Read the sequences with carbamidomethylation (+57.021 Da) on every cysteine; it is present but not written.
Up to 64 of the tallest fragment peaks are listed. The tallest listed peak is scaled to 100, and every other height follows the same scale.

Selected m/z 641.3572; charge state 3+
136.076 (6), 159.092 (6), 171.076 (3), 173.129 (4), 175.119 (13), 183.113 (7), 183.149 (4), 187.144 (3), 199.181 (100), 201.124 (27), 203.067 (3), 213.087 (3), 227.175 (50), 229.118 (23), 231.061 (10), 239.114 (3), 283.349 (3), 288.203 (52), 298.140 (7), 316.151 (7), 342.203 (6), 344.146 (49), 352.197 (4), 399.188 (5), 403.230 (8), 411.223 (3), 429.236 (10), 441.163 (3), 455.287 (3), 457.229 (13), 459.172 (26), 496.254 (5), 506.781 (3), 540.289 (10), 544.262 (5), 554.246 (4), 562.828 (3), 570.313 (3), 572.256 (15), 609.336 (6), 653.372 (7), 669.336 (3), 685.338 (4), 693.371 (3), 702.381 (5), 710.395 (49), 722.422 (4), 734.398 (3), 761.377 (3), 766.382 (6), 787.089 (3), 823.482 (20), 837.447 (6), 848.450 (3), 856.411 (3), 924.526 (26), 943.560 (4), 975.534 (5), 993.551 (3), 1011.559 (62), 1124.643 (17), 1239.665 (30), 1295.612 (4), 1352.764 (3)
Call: ILIDDIDISTIGLHDLR (secure, 99%)
PTMs: none
Molecular formula: C85H144N22O28
Theoretical neutral mass: 1921.0520 Da
Precursor error: -1.2 ppm
Cleavages seen: 14 of 16
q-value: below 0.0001
Protein match: Canalicular multispecific organic anion transporter 1 (abcc2, A0A8P4K7F6)
Residues: 1394-1410
Protein's organism: Dicentrarchus labrax
Peaks accounted for: internal IS-CO 173.129, y1 175.119, internal IS-H2O 183.113, a2 199.181, internal IS 201.124, internal DD-CO 203.067, b2 227.175, internal ID 229.118, internal DD 231.061, y2 288.203, internal DIS-H2O 298.140, internal DIS 316.151, internal LID 342.203, internal IDD 344.146, y3 403.230, internal IDIS 429.236, b4 455.287, internal LIDD 457.229, internal DDID 459.172, y4 540.289, y10^2+ 562.828, b5 570.313, y5 653.372, y6-NH3 693.371, y6 710.395, y13^2+ 734.398, y7 823.482, y15^2+ 848.450, y8 924.526, y9-H2O 993.551, y9 1011.559, y10 1124.643, y11 1239.665, y12 1352.764

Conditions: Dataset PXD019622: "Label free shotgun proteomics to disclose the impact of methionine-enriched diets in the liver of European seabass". The sample was obtained from Dicentrarchus labrax. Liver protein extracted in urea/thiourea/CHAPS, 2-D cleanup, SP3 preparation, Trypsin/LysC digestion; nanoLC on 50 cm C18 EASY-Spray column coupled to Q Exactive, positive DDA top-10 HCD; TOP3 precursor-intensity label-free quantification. Sample conditions: material: liver; time: 85 days of feeding. Cleaved with trypsin. Run on Q Exactive.